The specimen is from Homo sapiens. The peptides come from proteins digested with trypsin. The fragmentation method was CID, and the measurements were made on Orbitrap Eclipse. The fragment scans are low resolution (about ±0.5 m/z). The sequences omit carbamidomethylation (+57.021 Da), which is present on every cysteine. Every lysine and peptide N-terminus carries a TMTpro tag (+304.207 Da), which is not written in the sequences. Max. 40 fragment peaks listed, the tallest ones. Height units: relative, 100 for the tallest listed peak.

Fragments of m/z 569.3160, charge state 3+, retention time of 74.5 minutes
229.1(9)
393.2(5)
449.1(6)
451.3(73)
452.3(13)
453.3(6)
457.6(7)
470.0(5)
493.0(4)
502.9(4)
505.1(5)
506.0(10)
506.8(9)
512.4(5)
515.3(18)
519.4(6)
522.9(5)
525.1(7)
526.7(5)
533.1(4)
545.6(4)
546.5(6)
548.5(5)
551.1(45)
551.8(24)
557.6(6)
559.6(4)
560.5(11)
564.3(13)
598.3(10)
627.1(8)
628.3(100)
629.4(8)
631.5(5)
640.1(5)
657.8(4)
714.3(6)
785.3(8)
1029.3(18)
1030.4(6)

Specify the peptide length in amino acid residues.
Number of residues: 9.

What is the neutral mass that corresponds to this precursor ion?
1704.926 Da, found by subtracting 1.00728 from the m/z and multiplying the difference by 3.

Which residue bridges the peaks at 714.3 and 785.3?
Difference 71.0, in line with alanine (A) (residue mass 71.0).

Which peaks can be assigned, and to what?
393.2 [b4(2+)], 451.3 [y1], 452.3 [y1 isotope], 457.6 [b5(2+)], 506.0 [b6-H2O(2+)], 515.3 [b6(2+)], 564.3 [y2], 628.3 [b8(2+)], 714.3 [b3], 785.3 [b4], 1029.3 [b6], 1030.4 [b6 isotope]

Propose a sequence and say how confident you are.
YDMAEDLLK, probability 0.99

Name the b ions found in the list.
b3, b4, b5, b6 and b8.

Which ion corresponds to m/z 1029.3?
m/z 1029.3 corresponds to b6, i.e. the first 6 residues (YDMAED), charge 1+.

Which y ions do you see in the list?
y1 and y2.